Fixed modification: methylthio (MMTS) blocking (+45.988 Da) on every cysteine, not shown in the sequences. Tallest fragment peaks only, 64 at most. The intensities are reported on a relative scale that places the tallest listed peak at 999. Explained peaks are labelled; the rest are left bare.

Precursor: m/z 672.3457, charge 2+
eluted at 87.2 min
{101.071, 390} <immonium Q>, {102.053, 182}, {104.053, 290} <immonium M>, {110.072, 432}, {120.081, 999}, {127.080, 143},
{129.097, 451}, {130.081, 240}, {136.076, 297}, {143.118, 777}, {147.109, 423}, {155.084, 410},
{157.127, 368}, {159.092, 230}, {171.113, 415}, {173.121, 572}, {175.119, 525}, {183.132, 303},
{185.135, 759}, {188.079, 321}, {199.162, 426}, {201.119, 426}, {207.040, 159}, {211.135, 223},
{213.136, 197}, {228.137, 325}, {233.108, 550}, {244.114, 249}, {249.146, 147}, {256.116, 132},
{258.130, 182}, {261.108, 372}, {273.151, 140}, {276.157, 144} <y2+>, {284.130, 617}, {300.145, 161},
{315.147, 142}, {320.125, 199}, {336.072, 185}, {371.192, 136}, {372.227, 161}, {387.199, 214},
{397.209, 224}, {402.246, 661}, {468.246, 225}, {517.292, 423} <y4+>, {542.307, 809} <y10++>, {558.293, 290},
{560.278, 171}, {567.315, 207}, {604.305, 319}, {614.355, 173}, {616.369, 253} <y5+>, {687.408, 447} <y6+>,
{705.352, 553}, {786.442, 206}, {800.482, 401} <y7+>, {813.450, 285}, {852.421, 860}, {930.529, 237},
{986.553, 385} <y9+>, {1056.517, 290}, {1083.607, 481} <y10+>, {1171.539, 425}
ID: MEPGELAVLQEK
ID confidence: 99%
Lower-ranked matches: none found
PTMs: none
Elemental formula: C58H98N14O20S
Intensity explained: 18%
Backbone bonds with an ion: 7 of 11
Protein: Microtubule actin crosslinking factor 1 (MACF1, A0A8V0Z4R2)
Location: 3581-3592
Organism: Gallus gallus
Neutral mass: 1342.677 Da
Order not fixed by the main ion series: M1-E2, G4-E5, L9-Q10, E11-K12

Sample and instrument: Sample species: Gallus gallus. Recorded for this sample: strain: specific-pathogen-free White Leghorn; material: spleen; time: 4 days post-infection. Peptides were generated by digestion with trypsin. Instrument | Q Exactive.